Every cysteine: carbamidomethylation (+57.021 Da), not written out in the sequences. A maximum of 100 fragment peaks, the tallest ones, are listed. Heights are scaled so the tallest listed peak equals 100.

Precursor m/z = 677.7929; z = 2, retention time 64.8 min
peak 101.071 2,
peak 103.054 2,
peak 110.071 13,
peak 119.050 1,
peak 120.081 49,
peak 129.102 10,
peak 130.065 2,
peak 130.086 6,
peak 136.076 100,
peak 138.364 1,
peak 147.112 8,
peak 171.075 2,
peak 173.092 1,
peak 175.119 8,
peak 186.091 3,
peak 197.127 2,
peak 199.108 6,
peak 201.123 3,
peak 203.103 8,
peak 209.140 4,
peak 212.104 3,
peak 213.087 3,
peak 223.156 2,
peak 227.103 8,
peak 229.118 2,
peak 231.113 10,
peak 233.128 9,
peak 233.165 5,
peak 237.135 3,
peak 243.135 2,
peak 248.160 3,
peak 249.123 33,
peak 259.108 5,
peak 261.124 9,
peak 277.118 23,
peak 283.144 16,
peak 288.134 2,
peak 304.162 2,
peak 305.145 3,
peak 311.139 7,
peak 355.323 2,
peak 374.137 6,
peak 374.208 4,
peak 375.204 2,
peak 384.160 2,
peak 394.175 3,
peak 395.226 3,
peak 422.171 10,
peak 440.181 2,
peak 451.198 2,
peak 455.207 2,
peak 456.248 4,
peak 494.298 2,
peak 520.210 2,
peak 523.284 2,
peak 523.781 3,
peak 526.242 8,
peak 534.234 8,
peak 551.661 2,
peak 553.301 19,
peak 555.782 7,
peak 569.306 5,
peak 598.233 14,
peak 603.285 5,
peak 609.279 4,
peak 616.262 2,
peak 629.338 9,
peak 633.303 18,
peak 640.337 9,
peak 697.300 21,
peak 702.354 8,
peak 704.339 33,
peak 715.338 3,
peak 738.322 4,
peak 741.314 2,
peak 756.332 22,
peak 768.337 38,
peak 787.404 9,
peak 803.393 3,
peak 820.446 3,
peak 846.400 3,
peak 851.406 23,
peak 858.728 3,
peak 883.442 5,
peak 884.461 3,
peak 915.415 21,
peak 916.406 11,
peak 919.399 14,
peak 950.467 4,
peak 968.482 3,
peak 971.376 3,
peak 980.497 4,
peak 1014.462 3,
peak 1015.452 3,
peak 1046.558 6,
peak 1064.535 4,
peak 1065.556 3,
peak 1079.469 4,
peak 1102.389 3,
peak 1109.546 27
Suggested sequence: EFYFAVM(ox)M(ox)ER
Estimated confidence: secure
PTMs: oxidation on M7 and oxidation on M8 | Chemical formula: C61H87N13O18S2 | Monoisotopic mass: 1353.5733 Da | Precursor mass error: -1.5 ppm | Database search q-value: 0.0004 | Neutral mass: 1353.571 Da | Order not fixed by the main ion series: E1-F2
Peak identities:
imm F	120.081
imm Y	136.076
y_1	175.119
a_2	249.123
b_2-H2O	259.108
b_2	277.118
y_2	304.162
b_3-H2O	422.171
b_3	440.181
y_3	451.198
y_4-CH4SO	534.234
y_4	598.233
y_5-CH4SO	633.303
y_5	697.300
y_6-CH4SO	704.339
y_6	768.337
y_7-CH4SO	851.406
Likely also present: HVM(ox)AATEYPEM(ox)LEVFTK (3+), giving y_1 147.112, b_2 237.135, y_2 248.160, y_3 395.226, b_4 455.207, y_4 494.298, b_5 526.242, b_7 756.332, b_8 919.399

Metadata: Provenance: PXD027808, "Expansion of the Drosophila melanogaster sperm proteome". The specimen is from Drosophila melanogaster. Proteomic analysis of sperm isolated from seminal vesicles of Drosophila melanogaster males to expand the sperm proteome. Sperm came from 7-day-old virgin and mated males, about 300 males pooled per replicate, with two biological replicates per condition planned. Protease: trypsin. Mass spectrometer used: Q Exactive.